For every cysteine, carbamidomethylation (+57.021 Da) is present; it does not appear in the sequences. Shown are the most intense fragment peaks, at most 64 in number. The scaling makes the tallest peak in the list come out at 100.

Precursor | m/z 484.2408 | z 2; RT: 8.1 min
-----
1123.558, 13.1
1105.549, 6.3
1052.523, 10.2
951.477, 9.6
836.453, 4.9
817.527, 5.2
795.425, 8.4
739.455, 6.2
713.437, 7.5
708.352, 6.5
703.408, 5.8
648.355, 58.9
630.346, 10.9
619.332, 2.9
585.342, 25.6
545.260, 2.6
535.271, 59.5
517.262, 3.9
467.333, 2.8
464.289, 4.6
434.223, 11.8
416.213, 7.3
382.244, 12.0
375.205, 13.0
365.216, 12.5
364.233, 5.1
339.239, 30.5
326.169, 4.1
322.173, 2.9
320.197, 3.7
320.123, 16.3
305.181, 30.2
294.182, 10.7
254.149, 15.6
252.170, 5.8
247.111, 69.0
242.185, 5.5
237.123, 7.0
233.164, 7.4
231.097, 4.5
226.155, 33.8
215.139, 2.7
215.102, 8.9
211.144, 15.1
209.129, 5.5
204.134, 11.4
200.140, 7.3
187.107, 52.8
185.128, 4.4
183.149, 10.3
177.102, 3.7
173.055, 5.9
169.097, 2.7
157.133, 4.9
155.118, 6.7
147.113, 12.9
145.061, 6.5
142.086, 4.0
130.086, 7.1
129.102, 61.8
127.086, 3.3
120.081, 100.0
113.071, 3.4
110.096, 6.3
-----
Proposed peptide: DGFLTETGK
Confidence: 99%
Modifications: none | Error: +1.3 ppm | Intensity explained: 52% | Bond coverage: 7 of 8 | Measured neutral mass: 966.467 Da | Residues whose order the peaks leave open: D1-G2
What each peak is: 120.081 -> imm(F), 129.102 -> y1-H2O, 535.271 -> y5, 648.355 -> y6, 187.107 -> y2-NH3, 305.181 -> y3, 320.123 -> b3, 147.113 -> y1, 434.223 -> y4, 204.134 -> y2, 630.346 -> y6-H2O, 795.425 -> y7, 416.213 -> y4-H2O, 130.086 -> y1-NH3, 145.061 -> a2, 173.055 -> b2, 231.097 -> internal TE, 517.262 -> y5-H2O, 215.139 -> internal LT

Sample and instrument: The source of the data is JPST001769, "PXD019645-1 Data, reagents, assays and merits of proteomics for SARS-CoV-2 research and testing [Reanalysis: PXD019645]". Enzymatic digestion was performed using trypsin. Instrument used: Orbitrap Fusion Lumos.